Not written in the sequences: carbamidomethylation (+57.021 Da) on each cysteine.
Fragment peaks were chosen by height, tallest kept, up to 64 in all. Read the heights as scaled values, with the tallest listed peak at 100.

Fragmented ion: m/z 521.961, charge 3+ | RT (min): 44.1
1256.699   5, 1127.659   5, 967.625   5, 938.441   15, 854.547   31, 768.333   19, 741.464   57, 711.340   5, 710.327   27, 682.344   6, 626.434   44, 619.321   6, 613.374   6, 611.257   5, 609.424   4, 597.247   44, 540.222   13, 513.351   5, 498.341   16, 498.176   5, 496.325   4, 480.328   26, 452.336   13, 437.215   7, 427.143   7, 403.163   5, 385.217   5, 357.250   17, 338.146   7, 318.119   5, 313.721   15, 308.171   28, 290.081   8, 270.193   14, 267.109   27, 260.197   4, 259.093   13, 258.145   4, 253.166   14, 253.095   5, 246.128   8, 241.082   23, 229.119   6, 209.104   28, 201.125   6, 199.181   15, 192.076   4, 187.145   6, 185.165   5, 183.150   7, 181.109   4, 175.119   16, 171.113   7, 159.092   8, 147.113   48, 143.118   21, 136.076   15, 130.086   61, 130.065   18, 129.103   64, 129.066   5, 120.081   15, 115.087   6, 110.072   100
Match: VAHECILDLRPLK [0.99]
Modifications: only the fixed ones
Matched intensity: 74%
Bond coverage: 11 of 12
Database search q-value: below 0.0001
Stretches of unproven order: V1-A2
Matched peaks: immonium H (110.07), y1-H2O (129.10), y1-NH3 (130.09), a2 (143.12), y1 (147.11), b2 (171.11), internal AH-CO (181.11), internal LD-CO (201.13), internal AH (209.10), internal LD (229.12), y2 (260.20), internal HE (267.11), internal LR (270.19), internal EC (290.08), b3 (308.17), y5++ (313.72), internal AHE (338.15), y3 (357.25), internal DLR (385.22), internal ECI (403.16), internal HEC (427.14), b4 (437.22), internal LRPL (480.33), y4-NH3 (496.33), internal AHEC (498.18), y4 (513.35), internal HECI (540.22), b5 (597.25), y5 (626.43), b6 (710.33), y6 (741.46), y7 (854.55), b8 (938.44), y8 (967.63), y9 (1127.66), y10 (1256.70)

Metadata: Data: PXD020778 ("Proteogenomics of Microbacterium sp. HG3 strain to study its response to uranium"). The sample was prepared from Microbacterium sp. Experimental condition: strain: HG3. The peptides result from digestion with trypsin. Measurements were performed with Q Exactive HF as the instrument.